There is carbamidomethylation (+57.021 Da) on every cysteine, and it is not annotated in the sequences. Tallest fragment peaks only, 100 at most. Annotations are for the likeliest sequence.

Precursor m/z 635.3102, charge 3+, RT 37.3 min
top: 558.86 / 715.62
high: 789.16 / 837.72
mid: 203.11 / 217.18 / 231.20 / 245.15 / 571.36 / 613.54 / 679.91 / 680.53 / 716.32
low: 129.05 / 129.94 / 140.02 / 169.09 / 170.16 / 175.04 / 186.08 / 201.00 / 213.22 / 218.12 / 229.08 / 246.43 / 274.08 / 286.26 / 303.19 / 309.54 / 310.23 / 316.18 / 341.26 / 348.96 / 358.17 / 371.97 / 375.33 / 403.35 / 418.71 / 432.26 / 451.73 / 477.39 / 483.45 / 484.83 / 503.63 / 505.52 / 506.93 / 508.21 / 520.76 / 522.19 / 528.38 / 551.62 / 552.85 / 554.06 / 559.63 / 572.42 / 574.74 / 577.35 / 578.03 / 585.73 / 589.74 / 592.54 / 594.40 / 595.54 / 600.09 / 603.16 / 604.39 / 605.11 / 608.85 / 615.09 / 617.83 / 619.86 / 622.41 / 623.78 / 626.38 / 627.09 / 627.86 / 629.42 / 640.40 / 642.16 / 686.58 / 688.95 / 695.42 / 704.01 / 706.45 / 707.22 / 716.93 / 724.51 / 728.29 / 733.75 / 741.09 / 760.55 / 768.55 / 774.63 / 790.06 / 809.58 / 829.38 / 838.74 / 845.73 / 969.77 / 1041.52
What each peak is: y3 +GAR = 303.19, y4 +E = 432.26, y13++ = 679.91, y14++ +A = 715.62, y16++ +PF = 837.72, b2 +TE = 231.20, a2 = 203.11, y15++ or y7 = 789.16
Putative peptide: TEPFASPGTRAEVEEGAR
Confidence in the match: 99%
Mods: none
Molecular formula: C80H126N24O30
Calculated monoisotopic mass: 1902.9072 Da
Share of listed intensity explained: 34%
Bond coverage: 5 of 17
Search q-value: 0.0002
From protein: Phosphoribosyl-AMP cyclohydrolase (hisI, A0A1S1P026)
Protein's organism: Methylorubrum extorquens
Precursor neutral mass: 1902.909 Da
Order not shown by the fragments: T1-E2, P3-F4, S6-E14, G16-R18

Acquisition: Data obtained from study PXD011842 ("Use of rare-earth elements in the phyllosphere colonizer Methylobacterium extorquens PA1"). The sample material stems from Methylorubrum extorquens PA1. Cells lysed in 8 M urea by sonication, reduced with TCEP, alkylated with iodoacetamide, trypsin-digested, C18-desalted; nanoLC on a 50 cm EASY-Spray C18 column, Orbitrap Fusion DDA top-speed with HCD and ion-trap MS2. Experimental condition: strain: PA1; material: bacterial cells. Protein cleavage by trypsin. The peptide ions were fragmented by HCD; the mass spectrometer was Orbitrap Fusion. Low-resolution MS/MS; allow 0.5 m/z on fragment masses.